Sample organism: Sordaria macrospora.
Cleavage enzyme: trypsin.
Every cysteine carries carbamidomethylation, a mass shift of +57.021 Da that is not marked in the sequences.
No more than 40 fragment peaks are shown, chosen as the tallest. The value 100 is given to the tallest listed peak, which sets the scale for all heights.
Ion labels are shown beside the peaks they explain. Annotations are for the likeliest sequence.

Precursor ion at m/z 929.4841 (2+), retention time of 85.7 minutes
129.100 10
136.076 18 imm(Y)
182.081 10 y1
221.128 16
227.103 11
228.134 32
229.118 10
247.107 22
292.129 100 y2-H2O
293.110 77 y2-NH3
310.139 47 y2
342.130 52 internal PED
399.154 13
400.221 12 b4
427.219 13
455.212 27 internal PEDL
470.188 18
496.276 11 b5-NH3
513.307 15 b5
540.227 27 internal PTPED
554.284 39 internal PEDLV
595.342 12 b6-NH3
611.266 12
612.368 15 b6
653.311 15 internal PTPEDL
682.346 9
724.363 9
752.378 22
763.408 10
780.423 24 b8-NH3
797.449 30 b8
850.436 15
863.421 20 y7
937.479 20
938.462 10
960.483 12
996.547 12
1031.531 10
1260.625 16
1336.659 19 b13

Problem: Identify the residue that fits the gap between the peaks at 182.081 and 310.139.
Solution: Difference 128.058, in line with glutamine (Q) (residue mass 128.059).

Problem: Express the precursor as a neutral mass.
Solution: In daltons, 1856.954, from (m/z − 1.00728) × 2.

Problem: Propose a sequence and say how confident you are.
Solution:
#1 LATNLVNAPTPEDLVQY (99%)

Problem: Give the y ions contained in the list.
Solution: y1, y2 and y7.

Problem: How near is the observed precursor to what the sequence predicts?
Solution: The expected m/z is 929.4833, making the error +0.9 ppm.